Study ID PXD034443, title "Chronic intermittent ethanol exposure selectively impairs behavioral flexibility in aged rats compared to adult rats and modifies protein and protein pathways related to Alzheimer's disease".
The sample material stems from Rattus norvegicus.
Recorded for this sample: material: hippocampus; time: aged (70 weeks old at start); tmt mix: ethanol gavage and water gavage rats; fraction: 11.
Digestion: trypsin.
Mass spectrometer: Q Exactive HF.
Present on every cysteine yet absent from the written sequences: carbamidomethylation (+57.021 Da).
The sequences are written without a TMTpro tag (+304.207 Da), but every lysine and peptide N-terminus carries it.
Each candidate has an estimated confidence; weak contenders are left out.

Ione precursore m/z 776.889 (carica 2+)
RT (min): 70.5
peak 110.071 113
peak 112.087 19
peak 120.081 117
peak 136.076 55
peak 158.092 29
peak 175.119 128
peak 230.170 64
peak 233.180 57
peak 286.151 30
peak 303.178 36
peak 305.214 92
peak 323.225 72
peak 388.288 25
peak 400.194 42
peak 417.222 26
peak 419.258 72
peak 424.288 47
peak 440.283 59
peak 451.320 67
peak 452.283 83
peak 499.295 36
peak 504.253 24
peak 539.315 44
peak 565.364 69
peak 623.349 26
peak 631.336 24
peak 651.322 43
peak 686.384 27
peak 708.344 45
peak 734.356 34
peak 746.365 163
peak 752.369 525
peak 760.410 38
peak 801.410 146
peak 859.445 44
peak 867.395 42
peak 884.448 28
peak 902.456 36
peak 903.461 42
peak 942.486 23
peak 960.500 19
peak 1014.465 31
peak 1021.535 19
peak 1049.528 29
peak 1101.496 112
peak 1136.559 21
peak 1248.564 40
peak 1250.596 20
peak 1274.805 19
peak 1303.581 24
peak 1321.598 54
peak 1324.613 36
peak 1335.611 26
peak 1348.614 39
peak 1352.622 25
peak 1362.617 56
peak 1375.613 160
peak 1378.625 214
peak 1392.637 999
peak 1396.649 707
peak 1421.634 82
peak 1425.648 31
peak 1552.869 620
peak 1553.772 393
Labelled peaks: 175.119 (y1) | 303.178 (y2) | 417.222 (y3) | 504.253 (y4) | 651.322 (y5) | 752.369 (y6) | 867.395 (y7) | 1014.465 (y8) | 1101.496 (y9) | 452.283 (b1) | 539.315 (b2) | 686.384 (b3) | 801.410 (b4) | 902.456 (b5) | 1049.528 (b6) | 1136.559 (b7) | 1250.596 (b8) | 158.092 (y1-NH3) | 286.151 (y2-NH3) | 400.194 (y3-NH3) | 734.356 (y6-H2O) | 884.448 (b5-H2O) | 424.288 (a1) | 1021.535 (a6) | 112.087 (imm(R-NH3)) | 120.081 (imm(F)) | 305.214 (intact tag)
Top hit: FSFDTFSNQR
Certainty: very strong
Calculated mass: 1551.7642 Da; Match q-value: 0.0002; Observed mass: 1551.763 Da; Residues whose order the peaks leave open: none